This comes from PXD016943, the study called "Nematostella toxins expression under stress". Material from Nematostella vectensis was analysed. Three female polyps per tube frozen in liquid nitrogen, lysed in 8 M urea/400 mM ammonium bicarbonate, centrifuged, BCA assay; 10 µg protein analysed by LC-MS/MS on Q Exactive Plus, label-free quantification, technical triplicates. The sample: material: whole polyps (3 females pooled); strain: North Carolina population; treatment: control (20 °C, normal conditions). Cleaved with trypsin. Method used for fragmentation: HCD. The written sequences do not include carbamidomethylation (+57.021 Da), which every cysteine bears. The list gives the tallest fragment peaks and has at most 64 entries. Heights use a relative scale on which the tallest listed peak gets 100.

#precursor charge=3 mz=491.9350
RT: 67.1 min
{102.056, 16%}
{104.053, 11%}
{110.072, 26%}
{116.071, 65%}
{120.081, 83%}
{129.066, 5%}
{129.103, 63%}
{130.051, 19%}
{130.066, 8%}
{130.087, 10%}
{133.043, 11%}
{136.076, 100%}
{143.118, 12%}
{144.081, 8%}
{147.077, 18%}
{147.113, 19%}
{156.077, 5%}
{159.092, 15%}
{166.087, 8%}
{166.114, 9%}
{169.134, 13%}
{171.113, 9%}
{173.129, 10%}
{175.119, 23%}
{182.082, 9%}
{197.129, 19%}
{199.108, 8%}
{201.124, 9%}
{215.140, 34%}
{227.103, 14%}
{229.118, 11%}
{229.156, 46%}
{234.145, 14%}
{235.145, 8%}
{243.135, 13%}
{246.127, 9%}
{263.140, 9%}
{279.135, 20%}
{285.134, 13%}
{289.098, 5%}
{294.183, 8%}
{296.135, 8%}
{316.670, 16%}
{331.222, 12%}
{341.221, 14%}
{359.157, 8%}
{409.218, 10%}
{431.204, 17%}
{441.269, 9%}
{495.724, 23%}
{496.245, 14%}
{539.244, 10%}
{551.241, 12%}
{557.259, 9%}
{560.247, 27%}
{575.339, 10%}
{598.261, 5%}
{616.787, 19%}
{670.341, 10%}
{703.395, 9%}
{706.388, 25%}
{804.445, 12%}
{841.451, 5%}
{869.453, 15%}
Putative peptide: DKDPTITQDIISK (0.90)
Modified residues: none
Formula: C63H108N16O24
Precursor error: +7.4 ppm
Intensity explained: 19%
Cleavages seen: 7 of 12
Neutral mass: 1472.783 Da
Stretches of unproven order: D1-D3, P4-T5, D9-I11
Assignments:
147.113,y1 +K
234.145,y2 +S
575.339,y5 +DII
703.395,y6 +Q
804.445,y7 +T
359.157,b3 +DKD
557.259,b5 +PT
279.135,b5^2+
670.341,b6 +I
129.103,y1-H2O
130.087,y1-NH3
227.103,b2-NH3
539.244,b5-H2O